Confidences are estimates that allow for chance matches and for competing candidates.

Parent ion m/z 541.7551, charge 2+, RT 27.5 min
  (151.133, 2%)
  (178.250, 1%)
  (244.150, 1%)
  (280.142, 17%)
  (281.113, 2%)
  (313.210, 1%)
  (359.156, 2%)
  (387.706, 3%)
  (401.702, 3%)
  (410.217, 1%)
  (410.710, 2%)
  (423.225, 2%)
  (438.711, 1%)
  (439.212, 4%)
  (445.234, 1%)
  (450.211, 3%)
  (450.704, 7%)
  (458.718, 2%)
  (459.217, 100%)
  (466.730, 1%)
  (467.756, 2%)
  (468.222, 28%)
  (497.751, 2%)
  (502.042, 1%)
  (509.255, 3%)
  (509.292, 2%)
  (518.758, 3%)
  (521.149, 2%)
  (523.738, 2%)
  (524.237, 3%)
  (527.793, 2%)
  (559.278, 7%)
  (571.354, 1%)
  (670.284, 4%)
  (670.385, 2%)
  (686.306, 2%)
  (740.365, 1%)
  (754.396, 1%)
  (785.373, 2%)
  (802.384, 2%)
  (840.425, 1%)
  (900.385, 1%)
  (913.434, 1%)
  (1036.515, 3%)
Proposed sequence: RRMDGSVDF (confidence 99%)
Molecular formula: C44H71N15O15S
Mass error: -1.7 ppm
Intensity explained: 64%
Protein: Ficolin-1 (FCN1, O00602)
Identified fragments: 280.142 is b4²⁺, 281.113 is y2, 313.210 is b2, 359.156 is internal DGSV, 401.702 is b7²⁺, 450.211 is b8-H2O²⁺, 450.704 is b8-NH3²⁺, 459.217 is b8²⁺, 524.237 is y5, 559.278 is b4, 686.306 is b6-NH3, 785.373 is b7-NH3

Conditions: Taxon: Homo sapiens. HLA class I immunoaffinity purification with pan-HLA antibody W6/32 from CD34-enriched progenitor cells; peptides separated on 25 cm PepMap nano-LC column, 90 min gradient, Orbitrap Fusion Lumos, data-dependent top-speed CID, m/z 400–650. Experimental condition: material: CD34-enriched hematopoietic progenitor cells from mobilized blood; clinical group: benign (no hematological malignancy); extract: HLA class I peptides (W6/32 immunoaffinity); method: nano-LC-MS/MS, Orbitrap Fusion Lumos, CID, positive. Protease digestion: not performed. Fragmentation: CID.